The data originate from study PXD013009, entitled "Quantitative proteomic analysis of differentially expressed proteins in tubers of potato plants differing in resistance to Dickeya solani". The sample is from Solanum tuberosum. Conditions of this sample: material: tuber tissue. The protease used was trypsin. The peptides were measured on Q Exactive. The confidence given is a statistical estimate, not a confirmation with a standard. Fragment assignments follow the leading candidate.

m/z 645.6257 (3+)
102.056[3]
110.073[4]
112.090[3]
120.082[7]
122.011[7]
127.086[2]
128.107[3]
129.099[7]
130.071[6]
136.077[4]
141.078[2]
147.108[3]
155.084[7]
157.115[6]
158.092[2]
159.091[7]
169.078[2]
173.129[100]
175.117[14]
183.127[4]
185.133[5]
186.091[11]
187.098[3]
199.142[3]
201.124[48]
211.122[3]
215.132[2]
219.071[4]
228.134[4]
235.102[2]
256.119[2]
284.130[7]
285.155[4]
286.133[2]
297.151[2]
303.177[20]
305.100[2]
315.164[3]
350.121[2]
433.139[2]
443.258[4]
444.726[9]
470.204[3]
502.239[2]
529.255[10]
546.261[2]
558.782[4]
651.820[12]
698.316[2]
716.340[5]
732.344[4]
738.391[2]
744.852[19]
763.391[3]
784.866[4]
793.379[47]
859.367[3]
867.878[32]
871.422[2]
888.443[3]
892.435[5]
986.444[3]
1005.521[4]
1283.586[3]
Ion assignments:
102.056 → imm. E
158.092 → y1-NH3
159.091 → imm. W
173.129 → a2
175.117 → y1
201.124 → b2
303.177 → y2
350.121 → b3
444.726 → y6++
470.204 → PGEW internal
502.239 → y7++
529.255 → y12+++
546.261 → y4
558.782 → y8++
651.820 → y9++
698.316 → PGEWID internal
716.340 → y10++
732.344 → y5
744.852 → y11++
784.866 → y12-NH3++
793.379 → y12++
859.367 → y13-NH3++
867.878 → y13++
871.422 → y6-NH3
888.443 → y6
986.444 → y7-NH3
Candidates, best first:
#1 SLC[Methylthio]PGEWIDRWNEQR (0.99)
Calculated mass: 1933.8563 Da
Intensity explained: 71%
Bond coverage: 12 of 14
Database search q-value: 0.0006
Taxon: Solanum tuberosum
Precursor neutral mass: 1933.855 Da
Residues whose order the peaks leave open: S1-L2, N12-E13